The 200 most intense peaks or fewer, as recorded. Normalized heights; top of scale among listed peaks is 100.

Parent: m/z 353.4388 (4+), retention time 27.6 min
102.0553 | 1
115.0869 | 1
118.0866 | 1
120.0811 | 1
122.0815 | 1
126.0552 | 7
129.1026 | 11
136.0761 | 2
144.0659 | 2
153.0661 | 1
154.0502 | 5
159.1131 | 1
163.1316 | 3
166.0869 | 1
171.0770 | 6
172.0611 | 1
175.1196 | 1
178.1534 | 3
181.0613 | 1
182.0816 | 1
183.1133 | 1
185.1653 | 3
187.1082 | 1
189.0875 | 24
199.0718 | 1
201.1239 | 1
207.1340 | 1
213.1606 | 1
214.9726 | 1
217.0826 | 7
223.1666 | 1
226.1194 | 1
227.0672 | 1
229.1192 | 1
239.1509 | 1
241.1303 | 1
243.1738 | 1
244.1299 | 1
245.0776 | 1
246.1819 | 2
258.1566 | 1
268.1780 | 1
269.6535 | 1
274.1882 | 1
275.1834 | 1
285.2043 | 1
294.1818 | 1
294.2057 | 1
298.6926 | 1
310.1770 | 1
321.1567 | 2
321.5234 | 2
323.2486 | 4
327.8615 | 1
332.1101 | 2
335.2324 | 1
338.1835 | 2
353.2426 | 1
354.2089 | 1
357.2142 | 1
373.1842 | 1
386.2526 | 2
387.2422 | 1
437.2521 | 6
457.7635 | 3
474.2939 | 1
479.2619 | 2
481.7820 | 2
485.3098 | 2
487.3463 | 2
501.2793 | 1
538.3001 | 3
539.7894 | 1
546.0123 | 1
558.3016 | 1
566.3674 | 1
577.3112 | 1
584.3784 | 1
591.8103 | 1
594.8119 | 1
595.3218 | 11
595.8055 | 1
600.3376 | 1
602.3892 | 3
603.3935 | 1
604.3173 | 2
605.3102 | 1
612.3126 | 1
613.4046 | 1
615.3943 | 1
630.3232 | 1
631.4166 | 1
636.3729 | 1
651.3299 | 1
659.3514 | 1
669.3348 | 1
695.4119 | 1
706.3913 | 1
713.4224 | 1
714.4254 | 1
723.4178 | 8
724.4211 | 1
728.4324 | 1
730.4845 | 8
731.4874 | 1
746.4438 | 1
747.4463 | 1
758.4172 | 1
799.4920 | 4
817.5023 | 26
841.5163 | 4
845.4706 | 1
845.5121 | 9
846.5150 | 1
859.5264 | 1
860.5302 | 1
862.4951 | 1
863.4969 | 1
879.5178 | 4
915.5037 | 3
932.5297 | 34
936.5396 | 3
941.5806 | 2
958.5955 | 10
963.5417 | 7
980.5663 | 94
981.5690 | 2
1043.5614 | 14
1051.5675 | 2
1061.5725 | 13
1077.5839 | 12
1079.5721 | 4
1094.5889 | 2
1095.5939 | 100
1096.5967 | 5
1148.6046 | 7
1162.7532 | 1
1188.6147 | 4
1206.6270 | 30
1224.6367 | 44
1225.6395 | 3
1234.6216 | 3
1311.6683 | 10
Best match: VSEDTRKGTVRY (prob. 0.99)
PTMs: none | Elemental formula: C59H99N19O21 | Calculated mass: 1409.7263 Da | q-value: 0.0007
What each peak is: immonium E = 102.0553, immonium Y = 136.0761, a2 = 159.1131, y1 = 182.0816, internal TV-H2O = 183.1133, b2 = 187.1082, internal SE-CO = 189.0875, internal SE-H2O = 199.0718, internal TV = 201.1239, internal SE = 217.0826, internal ED-H2O = 227.0672, internal ED = 245.0776, internal TR = 258.1566, y4++ = 269.6535, internal RK = 285.2043, y2-NH3 = 321.1567, internal SED = 332.1101, y2 = 338.1835, internal DTR = 373.1842, internal TRK = 386.2526, y3 = 437.2521, y8-H2O++ = 481.7820, internal DTRK = 501.2793, y4 = 538.3001, y9-NH3++ = 539.7894, y5-H2O = 577.3112, y5 = 595.3218, y6-NH3 = 706.3913, y6 = 723.4178, y6 13C = 724.4211, y7-NH3 = 862.4951, y7-NH3 13C = 863.4969, y7 = 879.5178, y8-NH3 = 963.5417, y8 = 980.5663, y8 13C = 981.5690, y9-H2O = 1077.5839, y9 = 1095.5939, y9 13C = 1096.5967, y10-H2O = 1206.6270, y10 = 1224.6367, y10 13C = 1225.6395, y11 = 1311.6683

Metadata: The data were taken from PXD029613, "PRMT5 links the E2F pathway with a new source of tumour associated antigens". Organism of origin: Homo sapiens. Immunopeptidomics of HLA class I peptides from HCT116 colon cancer cells treated with the PRMT5 inhibitor T1-44 or DMSO vehicle. The aim is to find retained-intron-derived peptides presented on MHC class I after PRMT5 inhibition. Conditions of this sample: strain: HCT116; material: colon cancer cells. Undigested sample; no protease applied. These spectra were measured on Orbitrap Fusion Lumos.